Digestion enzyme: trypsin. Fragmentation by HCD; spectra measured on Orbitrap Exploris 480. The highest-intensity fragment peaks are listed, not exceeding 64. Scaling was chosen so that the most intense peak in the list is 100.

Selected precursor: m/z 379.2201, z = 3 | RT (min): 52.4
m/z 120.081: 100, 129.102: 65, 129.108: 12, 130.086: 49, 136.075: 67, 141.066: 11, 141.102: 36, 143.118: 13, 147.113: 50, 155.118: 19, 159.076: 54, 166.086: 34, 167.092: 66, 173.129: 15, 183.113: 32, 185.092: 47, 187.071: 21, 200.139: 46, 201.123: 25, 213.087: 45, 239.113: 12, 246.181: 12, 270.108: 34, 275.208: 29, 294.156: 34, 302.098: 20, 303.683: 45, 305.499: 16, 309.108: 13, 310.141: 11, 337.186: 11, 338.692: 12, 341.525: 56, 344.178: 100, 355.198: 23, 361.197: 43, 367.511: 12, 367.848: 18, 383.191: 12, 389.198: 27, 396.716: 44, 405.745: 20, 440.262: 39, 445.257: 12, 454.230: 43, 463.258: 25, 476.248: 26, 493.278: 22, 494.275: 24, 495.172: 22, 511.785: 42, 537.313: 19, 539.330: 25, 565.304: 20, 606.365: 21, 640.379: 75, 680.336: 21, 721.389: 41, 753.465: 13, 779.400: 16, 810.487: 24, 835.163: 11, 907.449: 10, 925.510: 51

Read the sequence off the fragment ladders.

The uncharged mass of the precursor at m/z 379.2201 (3+) is 1134.638 Da.

y series (read from the C-terminus; start 19.018, water plus a proton):
y1 147.113: +128.095 = K
y2 246.181: +99.068 = V
y3 440.262: +194.081 = H(+57.02)
y4 539.330: +99.068 = V
y5 640.379: +101.049 = T
y6 753.465: +113.086 = L/I
y7 810.487: +57.022 = G
y8 925.510: +115.023 = D
What remains between the final y ion and the whole peptide (MH+)? 210.14 = maybe L/I + P; order not shown

The steps fix {210.14}DGLTVH[Carbamidomethyl]VK, where a mass stands for residues that they leave open. L is written for L/I.

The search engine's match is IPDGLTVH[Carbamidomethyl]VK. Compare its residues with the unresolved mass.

The gap of 210.14 is IP, calculated 210.137.
The whole peptide comes to 1134.640 Da, against 1134.638 measured.

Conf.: 90%
Explained peaks: 129.102 -> y1-H2O, 130.086 -> y1-NH3, 147.113 -> y1, 246.181 -> y2, 270.108 -> int PDG, 341.525 -> y9^3, 355.198 -> a4, 383.191 -> b4, 405.745 -> y7^2, 440.262 -> y3, 463.258 -> y8^2, 494.275 -> int TVH[Carbamidomethyl]V, 511.785 -> y9^2, 539.330 -> y4, 640.379 -> y5, 753.465 -> y6, 810.487 -> y7, 925.510 -> y8